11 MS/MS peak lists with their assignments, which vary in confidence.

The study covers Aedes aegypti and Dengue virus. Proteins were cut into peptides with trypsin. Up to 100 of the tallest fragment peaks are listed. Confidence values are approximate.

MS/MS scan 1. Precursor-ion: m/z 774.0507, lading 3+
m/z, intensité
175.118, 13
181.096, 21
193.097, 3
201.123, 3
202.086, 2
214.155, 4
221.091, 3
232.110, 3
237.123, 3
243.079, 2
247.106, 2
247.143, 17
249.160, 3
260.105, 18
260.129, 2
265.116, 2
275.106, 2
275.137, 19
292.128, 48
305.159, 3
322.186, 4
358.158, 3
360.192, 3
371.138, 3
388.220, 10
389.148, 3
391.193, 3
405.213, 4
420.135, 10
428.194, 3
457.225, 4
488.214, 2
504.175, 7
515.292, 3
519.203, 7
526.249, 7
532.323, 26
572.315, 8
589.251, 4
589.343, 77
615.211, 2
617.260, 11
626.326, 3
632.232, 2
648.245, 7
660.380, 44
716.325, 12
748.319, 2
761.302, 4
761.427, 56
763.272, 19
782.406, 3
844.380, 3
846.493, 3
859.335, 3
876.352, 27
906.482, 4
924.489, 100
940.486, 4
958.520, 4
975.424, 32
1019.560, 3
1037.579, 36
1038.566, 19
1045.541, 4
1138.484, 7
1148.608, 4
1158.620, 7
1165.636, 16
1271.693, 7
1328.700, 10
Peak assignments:
175.118  y1 +R
322.186  y2 +F
532.323  y4 +PL
589.343  y5 +G
660.380  y6 +A
761.427  y7 +T
924.489  y8 +Y
1037.579  y9 +I
1165.636  y10 +Q
1328.700  y11 +Y
305.159  y2-NH3
515.292  y4-NH3
572.315  y5-NH3
906.482  y8-H2O
1019.560  y9-H2O
1148.608  y10-NH3
232.110  int(C[Carbamidomethyl]V-CO)
237.123  int(YT-CO)
247.106  int(YT-H2O)
260.105  int(C[Carbamidomethyl]V)
265.116  int(YT)
292.128  int(YQ)
358.158  int(EDL)
371.138  int(C[Carbamidomethyl]VE-H2O)
389.148  int(C[Carbamidomethyl]VE)
391.193  int(VYQ)
405.213  int(YQI)
457.225  int(VEDL)
504.175  int(C[Carbamidomethyl]VED)
Leading candidate: M[Oxidation]QC[Carbamidomethyl]VEDLVYQIYTAGPLFR picked at isotope +1, 90%
Mods: oxidation on M1 and carbamidomethylation on C3; Matched intensity: 62%

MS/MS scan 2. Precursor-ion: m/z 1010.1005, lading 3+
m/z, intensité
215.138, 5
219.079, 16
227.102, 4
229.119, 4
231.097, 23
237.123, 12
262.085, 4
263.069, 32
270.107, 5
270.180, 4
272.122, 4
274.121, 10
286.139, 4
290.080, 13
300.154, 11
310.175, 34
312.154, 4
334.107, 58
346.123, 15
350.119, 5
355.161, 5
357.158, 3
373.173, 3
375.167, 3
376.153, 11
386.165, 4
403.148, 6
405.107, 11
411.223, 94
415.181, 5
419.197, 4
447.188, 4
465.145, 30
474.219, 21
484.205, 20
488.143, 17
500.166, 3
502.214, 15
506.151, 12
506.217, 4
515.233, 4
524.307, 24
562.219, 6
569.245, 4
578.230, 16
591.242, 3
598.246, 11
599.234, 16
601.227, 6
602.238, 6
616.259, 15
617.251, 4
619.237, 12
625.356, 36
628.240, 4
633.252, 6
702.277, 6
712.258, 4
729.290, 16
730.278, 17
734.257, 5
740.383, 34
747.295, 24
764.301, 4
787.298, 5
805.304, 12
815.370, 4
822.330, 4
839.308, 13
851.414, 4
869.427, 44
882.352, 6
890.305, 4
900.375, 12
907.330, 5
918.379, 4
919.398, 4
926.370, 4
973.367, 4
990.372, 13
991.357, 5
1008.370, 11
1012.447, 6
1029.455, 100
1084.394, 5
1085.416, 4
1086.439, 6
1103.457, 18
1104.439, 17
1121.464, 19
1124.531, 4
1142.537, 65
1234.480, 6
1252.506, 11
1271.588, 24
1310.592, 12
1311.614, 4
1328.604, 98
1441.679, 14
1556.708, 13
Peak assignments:
310.175  y2 +YK
411.223  y3 +T
524.307  y4 +I
625.356  y5 +T
740.383  y6 +D
869.427  y7 +E
1029.455  y8 +C[Carbamidomethyl]
515.233  y8++
1142.537  y9 +L
1271.588  y10 +E
1328.604  y11 +G
1441.679  y12 +L
1556.708  y13 +D
231.097  b2 +TE
346.123  b3 +D
403.148  b4 +G
502.214  b5 +V
616.259  b6 +N
747.295  b7 +M
907.330  b8 +C[Carbamidomethyl]
1008.370  b9 +T
1121.464  b10 +L
1252.506  b11 +M
851.414  y7-H2O
1124.531  y9-H2O
1310.592  y11-H2O
484.205  b5-H2O
598.246  b6-H2O
599.234  b6-NH3
729.290  b7-H2O
730.278  b7-NH3
890.305  b8-NH3
990.372  b9-H2O
991.357  b9-NH3
1103.457  b10-H2O
1104.439  b10-NH3
1234.480  b11-H2O
474.219  a5
215.138  int(TL)
219.079  int(AM[Oxidation])
229.119  int(DL)
262.085  int(C[Carbamidomethyl]T)
263.069  int(M[Oxidation]D)
272.122  int(DGV)
274.121  int(LC[Carbamidomethyl])
286.139  int(DLG)
290.080  int(C[Carbamidomethyl]E)
300.154  int(LGE)
334.107  int(AM[Oxidation]D)
350.119  int(MAM[Oxidation])
357.158  int(C[Carbamidomethyl]TL-H2O)
375.167  int(C[Carbamidomethyl]TL)
376.153  int(M[Oxidation]DL)
386.165  int(DGVN)
405.107  int(C[Carbamidomethyl]ED)
415.181  int(DLGE)
447.188  int(AM[Oxidation]DL)
465.145  int(MAM[Oxidation]D)
506.151  int(C[Carbamidomethyl]EDT)
Leading candidate: TEDGVNMC[Carbamidomethyl]TLMAM[Oxidation]DLGELC[Carbamidomethyl]EDTITYK picked at isotope +2, 50%; or TEDGVNMC[Carbamidomethyl]TLMAM[Oxidation]DLGELC[Carbamidomethyl]EDTLTYK picked at isotope +2, 50%

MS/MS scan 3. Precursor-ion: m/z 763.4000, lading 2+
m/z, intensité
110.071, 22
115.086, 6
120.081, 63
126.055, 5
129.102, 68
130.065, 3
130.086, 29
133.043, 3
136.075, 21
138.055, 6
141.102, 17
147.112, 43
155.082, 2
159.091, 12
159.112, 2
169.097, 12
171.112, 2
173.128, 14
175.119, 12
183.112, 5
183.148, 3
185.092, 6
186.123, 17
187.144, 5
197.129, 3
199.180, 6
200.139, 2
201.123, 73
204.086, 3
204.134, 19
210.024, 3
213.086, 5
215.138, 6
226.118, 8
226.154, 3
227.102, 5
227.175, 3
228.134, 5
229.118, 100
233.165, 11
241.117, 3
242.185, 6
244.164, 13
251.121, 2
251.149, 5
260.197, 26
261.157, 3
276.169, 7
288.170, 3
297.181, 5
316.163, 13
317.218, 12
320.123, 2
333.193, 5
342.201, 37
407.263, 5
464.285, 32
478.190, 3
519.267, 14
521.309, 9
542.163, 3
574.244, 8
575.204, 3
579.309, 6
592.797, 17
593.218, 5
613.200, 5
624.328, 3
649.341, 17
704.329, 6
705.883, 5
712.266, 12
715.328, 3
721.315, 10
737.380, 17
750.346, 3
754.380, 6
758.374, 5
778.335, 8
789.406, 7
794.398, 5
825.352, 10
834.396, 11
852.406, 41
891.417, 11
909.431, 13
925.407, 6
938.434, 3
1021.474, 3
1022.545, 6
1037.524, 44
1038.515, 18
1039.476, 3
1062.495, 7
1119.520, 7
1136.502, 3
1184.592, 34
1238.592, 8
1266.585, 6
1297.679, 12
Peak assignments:
147.112  y1 +K
260.197  y2 +L
407.263  y3 +F
464.285  y4 +G
579.309  y5 +D
737.380  y7 +SA
852.406  y8 +D
1037.524  y9 +K[Carbamidomethyl]
519.267  y9++
1184.592  y10 +F
592.797  y10++
1297.679  y11 +L
649.341  y11++
705.883  y12++ +L
229.118  b2 +DL
342.201  b3 +L
789.406  b6 +FK[Carbamidomethyl]D
1119.520  b10
1266.585  b11 +F
129.102  y1-H2O
130.086  y1-NH3
242.185  y2-H2O
834.396  y8-H2O
201.123  a2
199.180  int(LL-CO)
227.175  int(LL)
233.165  int(LF-CO)
261.157  int(LF)
320.123  int(DGF)
333.193  int(FK[Carbamidomethyl])
120.081  imm. F
Leading candidate: DLLFK[Carbamidomethyl]DSADGFLK, 65%; or DLLFKD[Carbamidomethyl]SADGFLK, 5%

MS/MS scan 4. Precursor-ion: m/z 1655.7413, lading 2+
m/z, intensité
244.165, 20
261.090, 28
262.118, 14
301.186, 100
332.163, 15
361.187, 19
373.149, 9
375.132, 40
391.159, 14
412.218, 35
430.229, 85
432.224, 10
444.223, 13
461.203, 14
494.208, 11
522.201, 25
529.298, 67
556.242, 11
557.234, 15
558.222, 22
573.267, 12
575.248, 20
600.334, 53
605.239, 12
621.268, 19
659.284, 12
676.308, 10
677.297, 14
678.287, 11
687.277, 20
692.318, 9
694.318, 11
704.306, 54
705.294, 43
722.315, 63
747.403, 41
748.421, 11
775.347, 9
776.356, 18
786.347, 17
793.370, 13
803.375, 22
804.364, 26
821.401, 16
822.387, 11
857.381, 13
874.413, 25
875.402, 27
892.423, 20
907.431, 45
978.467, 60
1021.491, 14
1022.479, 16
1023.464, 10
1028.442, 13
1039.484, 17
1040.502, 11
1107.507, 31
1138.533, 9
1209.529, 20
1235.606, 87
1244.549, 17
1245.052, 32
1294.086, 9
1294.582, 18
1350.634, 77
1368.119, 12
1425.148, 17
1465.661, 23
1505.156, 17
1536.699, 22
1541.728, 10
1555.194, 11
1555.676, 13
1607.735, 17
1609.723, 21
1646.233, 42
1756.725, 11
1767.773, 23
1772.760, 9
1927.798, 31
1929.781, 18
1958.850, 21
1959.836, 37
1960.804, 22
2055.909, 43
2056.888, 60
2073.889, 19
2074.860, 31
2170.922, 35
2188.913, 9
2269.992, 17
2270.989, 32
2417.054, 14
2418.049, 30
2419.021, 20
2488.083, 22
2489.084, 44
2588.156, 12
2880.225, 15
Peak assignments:
244.165  y2 +PK
301.186  y3 +G
430.229  y4 +E
529.298  y5 +V
600.334  y6 +A
747.403  y7 +F
907.431  y8 +C[Carbamidomethyl]
978.467  y9 +A
1107.507  y10 +E
1235.606  y11 +K
1350.634  y12 +D
1465.661  y13 +D
1536.699  y14 +A
1607.735  y15 +A
804.364  y15++
1767.773  y16 +C[Carbamidomethyl]
1927.798  y17 +C[Carbamidomethyl]
2055.909  y18 +K
1028.442  y18++
2170.922  y19 +D
2269.992  y20 +V
2417.054  y21 +F
2488.083  y22 +A
1244.549  y22++
1294.086  y23++ +V
332.163  b3 +TVM
461.203  b4 +E
575.248  b5 +N
722.315  b6 +F
892.423  b8 +VA
1039.484  b9 +F
1541.728  b13
1772.760  b15 +C[Carbamidomethyl]A
1958.850  b17 +AD
2073.889  b18 +D
412.218  y4-H2O
557.234  b5-H2O
558.222  b5-NH3
704.306  b6-H2O
705.294  b6-NH3
803.375  b7-H2O
874.413  b8-H2O
875.402  b8-NH3
1021.491  b9-H2O
694.318  a6
1646.233  precursor-NH3++
261.090  int(ME)
262.118  int(NF)
361.187  int(NFV)
373.149  int(ENF-H2O)
375.132  int(MEN)
391.159  int(ENF)
432.224  int(NFVA)
522.201  int(MENF)
1245.052  y22++ iso1
1294.582  y23++ iso1
2270.989  y20 iso1
2418.049  y21 iso1
2489.084  y22 iso1
Leading candidate: TVMENFVAFVDKC[Carbamidomethyl]C[Carbamidomethyl]AADDKEAC[Carbamidomethyl]FAVEGPK picked at isotope +2, 99%
Mods: carbamidomethylation on C13, carbamidomethylation on C14 and carbamidomethylation on C22; Matched intensity: 74%

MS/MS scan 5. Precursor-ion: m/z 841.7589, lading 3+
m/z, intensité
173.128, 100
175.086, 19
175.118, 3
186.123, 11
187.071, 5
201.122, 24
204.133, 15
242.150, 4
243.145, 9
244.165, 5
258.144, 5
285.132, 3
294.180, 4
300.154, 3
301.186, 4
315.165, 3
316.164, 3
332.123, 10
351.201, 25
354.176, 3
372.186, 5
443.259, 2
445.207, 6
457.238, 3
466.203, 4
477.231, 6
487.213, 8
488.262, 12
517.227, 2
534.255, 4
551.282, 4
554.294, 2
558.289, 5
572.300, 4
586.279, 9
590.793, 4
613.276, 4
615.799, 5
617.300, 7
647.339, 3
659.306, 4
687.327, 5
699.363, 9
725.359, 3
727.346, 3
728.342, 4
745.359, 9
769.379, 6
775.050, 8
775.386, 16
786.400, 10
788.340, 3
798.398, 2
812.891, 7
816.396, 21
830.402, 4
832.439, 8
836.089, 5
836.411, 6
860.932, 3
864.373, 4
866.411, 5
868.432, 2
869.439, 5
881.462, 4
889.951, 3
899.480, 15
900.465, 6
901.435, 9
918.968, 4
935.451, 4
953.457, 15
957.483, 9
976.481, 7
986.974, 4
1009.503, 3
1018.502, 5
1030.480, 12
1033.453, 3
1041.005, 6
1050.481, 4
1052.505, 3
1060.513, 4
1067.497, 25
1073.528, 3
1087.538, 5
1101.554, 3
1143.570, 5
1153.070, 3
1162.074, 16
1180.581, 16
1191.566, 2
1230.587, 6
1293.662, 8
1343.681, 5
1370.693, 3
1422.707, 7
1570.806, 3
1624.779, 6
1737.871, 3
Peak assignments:
204.133  y2 +GK
351.201  y3 +F
488.262  y4 +H
617.300  y5 +E
745.359  y6 +Q
816.396  y7 +A
953.457  y8 +H
477.231  y8++
1067.497  y9 +N
534.255  y9++
1180.581  y10 +L
590.793  y10++
1293.662  y11 +L
647.339  y11++
1422.707  y12 +E
1624.779  y13 +W[Oxidation]
812.891  y13++
1737.871  y14 +I
869.439  y14++
918.968  y15++ +V
976.481  y16++ +D
1041.005  y17++ +E
1162.074  y20++ +GGK
775.050  y20+++
201.122  b2 +TV
258.144  b3 +G
315.165  b4 +G
443.259  b5 +K
572.300  b6 +E
687.327  b7 +D
786.400  b8 +V
899.480  b9 +I
1101.554  b10 +W[Oxidation]
551.282  b10++
1230.587  b11 +E
615.799  b11++
1343.681  b12 +L
1570.806  b14 +LN
889.951  b16++ +HA
1018.502  b18++ +QE
186.123  y2-H2O
727.346  y6-H2O
935.451  y8-H2O
1050.481  y9-NH3
1153.070  y20-H2O++
554.294  b6-H2O
881.462  b9-H2O
1009.503  b18-H2O++
173.128  a2
836.089  precursor-NH3+++
243.145  int(GGK)
285.132  int(HF)
316.164  int(IW[Oxidation])
332.123  int(W[Oxidation]E)
372.186  int(GGKE)
445.207  int(IW[Oxidation]E)
466.203  int(HAQE)
558.289  int(IW[Oxidation]EL)
775.386  y20+++ iso1
Leading candidate: TVGGKEDVIW[Oxidation]ELLNHAQEHFGK, 90%
Mods: oxidation on W10; Precursor error: -0.2 ppm; Matched intensity: 73%

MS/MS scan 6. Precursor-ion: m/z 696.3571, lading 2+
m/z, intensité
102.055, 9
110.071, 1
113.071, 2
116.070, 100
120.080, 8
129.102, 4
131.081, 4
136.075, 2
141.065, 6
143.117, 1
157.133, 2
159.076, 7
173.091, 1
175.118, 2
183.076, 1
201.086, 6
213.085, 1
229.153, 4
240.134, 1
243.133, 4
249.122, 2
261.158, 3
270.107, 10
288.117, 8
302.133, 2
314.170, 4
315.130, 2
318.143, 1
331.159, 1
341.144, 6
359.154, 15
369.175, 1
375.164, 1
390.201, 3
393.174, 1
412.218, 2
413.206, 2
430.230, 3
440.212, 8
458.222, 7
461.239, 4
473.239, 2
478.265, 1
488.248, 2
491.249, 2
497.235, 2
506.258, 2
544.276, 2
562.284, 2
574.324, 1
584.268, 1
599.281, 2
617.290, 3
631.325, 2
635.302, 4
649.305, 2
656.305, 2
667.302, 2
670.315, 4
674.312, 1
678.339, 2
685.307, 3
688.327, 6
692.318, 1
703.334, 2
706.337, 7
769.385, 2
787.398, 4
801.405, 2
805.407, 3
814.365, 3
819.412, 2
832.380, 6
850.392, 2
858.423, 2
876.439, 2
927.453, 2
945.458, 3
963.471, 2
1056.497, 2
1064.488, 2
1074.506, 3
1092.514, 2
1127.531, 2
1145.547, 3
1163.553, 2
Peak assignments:
116.070  y1 +P
229.153  y2 +I
159.076  b2 +GT
288.117  b3 +E
359.154  b4 +A
458.222  b5 +V
850.392  b9
963.471  b10 +L
1092.514  b11 +E
1163.553  b12 +A
141.065  b2-H2O
270.107  b3-H2O
341.144  b4-H2O
440.212  b5-H2O
497.235  b6-H2O
584.268  b7-H2O
685.307  b8-H2O
832.380  b9-H2O
945.458  b10-H2O
1074.506  b11-H2O
1145.547  b12-H2O
131.081  a2
331.159  a4
430.230  a5
173.091  int(EA-CO)
183.076  int(EA-H2O)
201.086  int(EA)
243.133  int(LE)
249.122  int(TF)
261.158  int(FL)
302.133  int(TEA)
314.170  int(LEA)
390.201  int(FLE)
393.174  int(GSTF)
461.239  int(FLEA)
491.249  int(TFLE)
102.055  imm. E
120.080  imm. F
Leading candidate: GTEAVGSTFLEAIP, 99%
Mods: none; Precursor error: +1.2 ppm; Matched intensity: 71%

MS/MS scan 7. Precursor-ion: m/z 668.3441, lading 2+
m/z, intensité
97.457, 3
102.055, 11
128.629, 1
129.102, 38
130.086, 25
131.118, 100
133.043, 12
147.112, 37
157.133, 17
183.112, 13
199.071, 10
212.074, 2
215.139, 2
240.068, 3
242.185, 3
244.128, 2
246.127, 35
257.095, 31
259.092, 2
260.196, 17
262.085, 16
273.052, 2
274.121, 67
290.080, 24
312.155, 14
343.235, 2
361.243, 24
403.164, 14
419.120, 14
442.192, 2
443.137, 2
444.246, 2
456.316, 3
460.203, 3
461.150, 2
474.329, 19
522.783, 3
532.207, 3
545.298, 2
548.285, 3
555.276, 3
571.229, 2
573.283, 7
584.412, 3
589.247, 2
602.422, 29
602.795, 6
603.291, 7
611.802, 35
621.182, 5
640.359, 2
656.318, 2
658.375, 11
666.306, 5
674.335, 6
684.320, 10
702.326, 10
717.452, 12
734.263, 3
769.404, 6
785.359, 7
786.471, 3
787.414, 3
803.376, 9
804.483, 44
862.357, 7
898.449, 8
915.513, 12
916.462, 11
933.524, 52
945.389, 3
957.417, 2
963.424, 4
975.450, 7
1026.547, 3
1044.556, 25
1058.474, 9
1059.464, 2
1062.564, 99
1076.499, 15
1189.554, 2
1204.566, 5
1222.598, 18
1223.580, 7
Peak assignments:
147.112  y1 +K
260.196  y2 +L
361.243  y3 +T
474.329  y4 +L
602.422  y5 +K
717.452  y6 +D
804.483  y7 +S
933.524  y8 +E
1062.564  y9 +E
1222.598  y10 +C[Carbamidomethyl]
611.802  y10++
274.121  b2 +LC[Carbamidomethyl]
403.164  b3 +E
532.207  b4 +E
734.263  b6 +SD
862.357  b7 +K
975.450  b8 +L
1076.499  b9 +T
129.102  y1-H2O
130.086  y1-NH3
242.185  y2-H2O
343.235  y3-H2O
456.316  y4-H2O
584.412  y5-H2O
786.471  y7-H2O
915.513  y8-H2O
1044.556  y9-H2O
522.783  y9-H2O++
602.795  y10-H2O++
603.291  y10-NH3++
1058.474  b9-H2O
1059.464  b9-NH3
246.127  a2
215.139  int(LT)
244.128  int(DK)
259.092  int(EE)
262.085  int(C[Carbamidomethyl]E-CO)
290.080  int(C[Carbamidomethyl]E)
419.120  int(C[Carbamidomethyl]EE)
444.246  int(SDKL)
460.203  int(ESDK)
461.150  int(EESD)
102.055  imm. E
133.043  imm. C(cam)
Leading candidate: LC[Carbamidomethyl]EESDKLTLK, 75%

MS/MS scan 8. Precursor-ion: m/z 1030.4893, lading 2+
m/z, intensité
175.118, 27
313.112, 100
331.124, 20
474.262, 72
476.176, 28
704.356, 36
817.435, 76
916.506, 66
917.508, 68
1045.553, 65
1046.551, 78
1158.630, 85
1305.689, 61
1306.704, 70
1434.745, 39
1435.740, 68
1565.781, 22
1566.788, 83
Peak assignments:
175.118  y1 +R
474.262  y4 +GLE
704.356  y6 +TE
817.435  y7 +L
916.506  y8 +V
1045.553  y9 +E
1158.630  y10 +L
1305.689  y11 +F
1434.745  y12 +E
1565.781  y13 +M
331.124  b3 +ESN
313.112  b3-H2O
476.176  b4-H2O
917.508  y8 iso1
1046.551  y9 iso1
1306.704  y11 iso1
1435.740  y12 iso1
1566.788  y13 iso1
Leading candidate: ESNYMEFLEVLTEGLER picked at isotope +1, 99%
Mods: none; Matched intensity: 100%

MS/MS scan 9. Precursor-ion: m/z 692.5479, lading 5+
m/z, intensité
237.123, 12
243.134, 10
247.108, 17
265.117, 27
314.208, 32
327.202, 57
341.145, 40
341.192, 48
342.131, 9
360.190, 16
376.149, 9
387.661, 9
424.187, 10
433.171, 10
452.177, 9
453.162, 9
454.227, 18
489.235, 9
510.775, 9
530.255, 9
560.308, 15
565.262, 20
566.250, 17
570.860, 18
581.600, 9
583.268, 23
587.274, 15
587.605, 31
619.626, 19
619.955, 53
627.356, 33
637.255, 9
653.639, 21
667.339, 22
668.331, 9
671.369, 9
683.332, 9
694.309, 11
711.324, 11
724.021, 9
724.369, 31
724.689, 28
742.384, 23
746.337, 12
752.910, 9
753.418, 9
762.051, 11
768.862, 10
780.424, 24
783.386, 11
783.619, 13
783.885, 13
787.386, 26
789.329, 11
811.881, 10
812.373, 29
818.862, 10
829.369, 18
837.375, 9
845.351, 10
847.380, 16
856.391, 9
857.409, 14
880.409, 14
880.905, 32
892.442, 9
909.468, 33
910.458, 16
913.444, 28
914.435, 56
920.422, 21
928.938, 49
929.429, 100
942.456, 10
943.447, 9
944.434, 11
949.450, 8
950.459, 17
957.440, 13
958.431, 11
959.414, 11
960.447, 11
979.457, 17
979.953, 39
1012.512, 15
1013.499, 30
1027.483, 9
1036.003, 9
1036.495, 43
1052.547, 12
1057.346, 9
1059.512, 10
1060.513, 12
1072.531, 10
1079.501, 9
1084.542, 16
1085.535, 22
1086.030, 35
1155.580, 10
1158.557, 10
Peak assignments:
341.192  y3 +HGK
627.356  y6 +TGK
742.384  y7 +D
857.409  y8 +N[Deamidated]
914.435  y9 +G
1013.499  y10 +V
1084.542  y11 +A
768.862  y15++
812.373  y16++ +S
880.905  y17++ +H
587.605  y17+++
929.429  y18++ +P
619.955  y18+++
979.953  y19++ +T
653.639  y19+++
1036.495  y20++ +I
1086.030  y21++ +V
762.051  y22+++ +I
327.202  b3 +VVQ
667.339  b6 +PEN
780.424  b7 +L
909.468  b8 +E
1072.531  b9 +Y
724.369  y7-H2O
920.422  y18-H2O++
1027.483  y20-H2O++
892.442  b8-NH3
1155.580  b10-H2O
237.123  int(YT-CO)
243.134  int(LE)
247.108  int(YT-H2O)
265.117  int(YT)
314.208  int(TIV)
341.145  int(PEN)
454.227  int(VQPE)
637.255  int(PHSGEE)
746.337  int(PENLEY)
Leading candidate: VVQPENLEYTIVITPHSGEEHAVGN[Deamidated]DTGKHGK picked at isotope +2, 90%
Mods: deamidation on N25; Matched intensity: 55%

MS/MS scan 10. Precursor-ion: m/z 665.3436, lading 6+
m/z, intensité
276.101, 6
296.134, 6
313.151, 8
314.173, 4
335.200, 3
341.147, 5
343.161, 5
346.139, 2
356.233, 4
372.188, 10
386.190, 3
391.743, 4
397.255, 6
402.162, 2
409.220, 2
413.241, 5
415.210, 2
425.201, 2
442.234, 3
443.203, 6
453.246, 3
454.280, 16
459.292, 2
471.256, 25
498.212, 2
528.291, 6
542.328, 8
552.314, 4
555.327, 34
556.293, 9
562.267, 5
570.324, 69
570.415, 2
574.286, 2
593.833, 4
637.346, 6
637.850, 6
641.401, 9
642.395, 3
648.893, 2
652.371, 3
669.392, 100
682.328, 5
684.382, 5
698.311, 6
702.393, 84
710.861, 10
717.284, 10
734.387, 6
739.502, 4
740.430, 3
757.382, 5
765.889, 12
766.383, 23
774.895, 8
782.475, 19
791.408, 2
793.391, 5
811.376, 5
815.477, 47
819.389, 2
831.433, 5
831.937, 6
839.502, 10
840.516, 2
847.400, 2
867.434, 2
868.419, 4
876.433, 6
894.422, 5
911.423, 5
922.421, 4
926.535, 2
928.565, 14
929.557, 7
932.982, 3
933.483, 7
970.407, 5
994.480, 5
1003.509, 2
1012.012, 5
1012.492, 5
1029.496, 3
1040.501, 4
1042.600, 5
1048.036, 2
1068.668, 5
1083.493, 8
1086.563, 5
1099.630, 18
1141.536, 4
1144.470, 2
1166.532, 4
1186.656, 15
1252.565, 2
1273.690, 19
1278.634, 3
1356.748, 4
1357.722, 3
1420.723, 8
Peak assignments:
397.255  y3 +HLK
454.280  y4 +G
555.327  y5 +T
702.393  y6 +F
815.477  y7 +L
928.565  y8 +L
1042.600  y9 +N
1099.630  y10 +G
1186.656  y11 +S
593.833  y11++
1273.690  y12 +S
637.346  y12++
1420.723  y13 +M[Oxidation]
710.861  y13++
774.895  y14++ +Q
831.433  y15++ +I
372.188  b3 +KQD
471.256  b4 +V
570.324  b5 +V
669.392  b6 +V
335.200  b6++
782.475  b7 +L
391.743  b7++
839.502  b8 +G
926.535  b9 +S
876.433  b17++
932.982  b18++ +L
1012.012  b20++ +TG
684.382  y6-H2O
765.889  y14-H2O++
766.383  y14-NH3++
453.246  b4-H2O
552.314  b5-H2O
652.371  b6-NH3
867.434  b17-H2O++
1003.509  b20-NH3++
542.328  a5
641.401  a6
276.101  int(QM[Oxidation])
296.134  int(TGH)
314.173  int(DVV)
343.161  int(QDV)
402.162  int(GSQE)
409.220  int(TGHL)
413.241  int(DVVV)
443.203  int(FTGH)
637.850  y12++ iso1
831.937  y15++ iso1
933.483  b18++ iso1
Leading candidate: KQDVVVLGSQEGAMHTALTGATEIQM[Oxidation]SSGNLLFTGHLK picked at isotope +2, 30%; or KQDVVVLGSQEGAMHTALTGATEIQM[Oxidation]SSGNILFTGHLK picked at isotope +2, 30%; or KQDVVVIGSQEGAMHTALTGATEIQM[Oxidation]SSGNLLFTGHLK picked at isotope +2, 30%

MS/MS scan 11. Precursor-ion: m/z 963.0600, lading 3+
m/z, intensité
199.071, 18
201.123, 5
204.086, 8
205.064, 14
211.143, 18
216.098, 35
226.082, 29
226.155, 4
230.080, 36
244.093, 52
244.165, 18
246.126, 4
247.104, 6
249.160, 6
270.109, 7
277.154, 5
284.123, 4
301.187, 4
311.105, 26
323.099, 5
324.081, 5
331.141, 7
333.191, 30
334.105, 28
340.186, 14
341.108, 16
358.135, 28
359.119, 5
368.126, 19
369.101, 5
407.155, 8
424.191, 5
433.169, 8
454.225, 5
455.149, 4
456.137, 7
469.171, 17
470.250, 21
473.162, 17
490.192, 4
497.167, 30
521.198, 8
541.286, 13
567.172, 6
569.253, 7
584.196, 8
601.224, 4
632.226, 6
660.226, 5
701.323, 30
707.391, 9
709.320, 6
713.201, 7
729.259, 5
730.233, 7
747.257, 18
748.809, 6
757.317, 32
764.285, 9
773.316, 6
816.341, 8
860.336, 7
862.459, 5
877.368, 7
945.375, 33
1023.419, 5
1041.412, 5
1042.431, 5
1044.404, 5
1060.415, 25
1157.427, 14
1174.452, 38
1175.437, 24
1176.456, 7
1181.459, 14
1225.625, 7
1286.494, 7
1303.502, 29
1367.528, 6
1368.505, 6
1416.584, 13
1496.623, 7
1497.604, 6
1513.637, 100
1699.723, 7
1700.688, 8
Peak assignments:
333.191  y2 +WK
470.250  y3 +H
541.286  y4 +A
701.323  y5 +C[Carbamidomethyl]
816.341  y6 +D
1060.415  y8 +DE
1174.452  y9 +N
1303.502  y10 +E
1416.584  y11 +L
1513.637  y12 +P
757.317  y12++
244.093  b2 +NE
358.135  b3 +N
473.162  b4 +D
601.224  b5 +Q
764.285  b6 +Y
877.368  b7 +I
1157.427  y9-NH3
1496.623  y12-NH3
748.809  y12-NH3++
226.082  b2-H2O
341.108  b3-NH3
455.149  b4-H2O
456.137  b4-NH3
584.196  b5-NH3
747.257  b6-NH3
860.336  b7-NH3
216.098  a2
205.064  int(M[Oxidation]G)
211.143  int(PL)
249.160  int(YI-CO)
277.154  int(YI)
284.123  int(GEP)
311.105  int(YM[Oxidation])
334.105  int(M[Oxidation]GE)
340.186  int(EPL)
359.119  int(END)
368.126  int(YM[Oxidation]G)
407.155  int(DQY)
424.191  int(IYM[Oxidation])
497.167  int(YM[Oxidation]GE)
521.198  int(NDQY)
569.253  int(PLEND)
Leading candidate: NENDQYIYM[Oxidation]GEPLENDEDC[Carbamidomethyl]AHWK picked at isotope +1, 99%
Mods: oxidation on M9 and carbamidomethylation on C19; Matched intensity: 68%